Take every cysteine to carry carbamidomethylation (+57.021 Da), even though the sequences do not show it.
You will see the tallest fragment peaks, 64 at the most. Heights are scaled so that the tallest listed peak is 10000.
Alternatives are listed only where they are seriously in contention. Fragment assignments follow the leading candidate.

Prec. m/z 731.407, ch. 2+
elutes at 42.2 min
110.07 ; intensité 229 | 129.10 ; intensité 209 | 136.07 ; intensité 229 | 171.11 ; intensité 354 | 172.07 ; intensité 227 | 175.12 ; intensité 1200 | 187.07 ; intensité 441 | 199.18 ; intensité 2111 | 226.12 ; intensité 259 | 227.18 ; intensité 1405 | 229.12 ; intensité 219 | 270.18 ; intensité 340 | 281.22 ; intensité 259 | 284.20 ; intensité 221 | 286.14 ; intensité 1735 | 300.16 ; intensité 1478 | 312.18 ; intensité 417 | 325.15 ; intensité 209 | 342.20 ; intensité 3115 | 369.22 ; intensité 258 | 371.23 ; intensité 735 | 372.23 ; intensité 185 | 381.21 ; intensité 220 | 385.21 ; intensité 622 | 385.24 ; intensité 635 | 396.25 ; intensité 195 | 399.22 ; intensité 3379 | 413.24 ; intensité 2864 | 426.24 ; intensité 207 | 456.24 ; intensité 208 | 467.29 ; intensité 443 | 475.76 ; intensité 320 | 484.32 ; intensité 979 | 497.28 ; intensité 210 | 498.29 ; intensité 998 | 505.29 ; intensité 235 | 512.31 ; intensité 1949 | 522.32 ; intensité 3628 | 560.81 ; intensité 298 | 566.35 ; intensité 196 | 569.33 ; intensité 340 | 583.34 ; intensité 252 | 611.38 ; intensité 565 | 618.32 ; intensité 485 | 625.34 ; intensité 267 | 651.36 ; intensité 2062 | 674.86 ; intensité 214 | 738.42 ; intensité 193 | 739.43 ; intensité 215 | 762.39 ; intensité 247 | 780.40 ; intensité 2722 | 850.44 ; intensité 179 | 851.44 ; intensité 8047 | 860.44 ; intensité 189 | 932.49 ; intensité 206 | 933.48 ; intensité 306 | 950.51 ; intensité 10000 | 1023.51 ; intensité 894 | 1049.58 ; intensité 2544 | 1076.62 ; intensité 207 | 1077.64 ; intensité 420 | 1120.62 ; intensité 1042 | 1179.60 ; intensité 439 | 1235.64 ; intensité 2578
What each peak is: 175.12 -> y1 | 312.18 -> y2 | 522.32 -> y4 | 651.36 -> y5 | 780.40 -> y6 | 851.44 -> y7 | 950.51 -> y8 | 475.76 -> y8^2 | 1049.58 -> y9 | 1120.62 -> y10 | 560.81 -> y10^2 | 1235.64 -> y11 | 618.32 -> y11^2 | 674.86 -> y12^2 | 227.18 -> b2 | 342.20 -> b3 | 413.24 -> b4 | 512.31 -> b5 | 611.38 -> b6 | 505.29 -> y4-NH3 | 762.39 -> y6-H2O | 932.49 -> y8-H2O | 933.48 -> y8-NH3 | 199.18 -> a2 | 385.24 -> a4 | 484.32 -> a5 | 171.11 -> int AV | 187.07 -> int DA | 229.12 -> int LD | 270.18 -> int AVV | 286.14 -> int DAV | 300.16 -> int LDA | 385.21 -> int DAVV | 399.22 -> int LDAV | 110.07 -> imm(H)
Ranking: {"ILDAVVAQ(deam)EPLHR": "99%"}
Elemental formula: C65H108N18O20; Calculated monoisotopic mass: 1460.7987 Da; Matched intensity: 87%; Bonds covered: 11 of 12; From protein: 116 kDa U5 small nuclear ribonucleoprotein component (EFTUD2, Q15029); Position in protein: 791-803

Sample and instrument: Sample origin: Homo sapiens. Proteins were digested with trypsin. Fragmentation = HCD.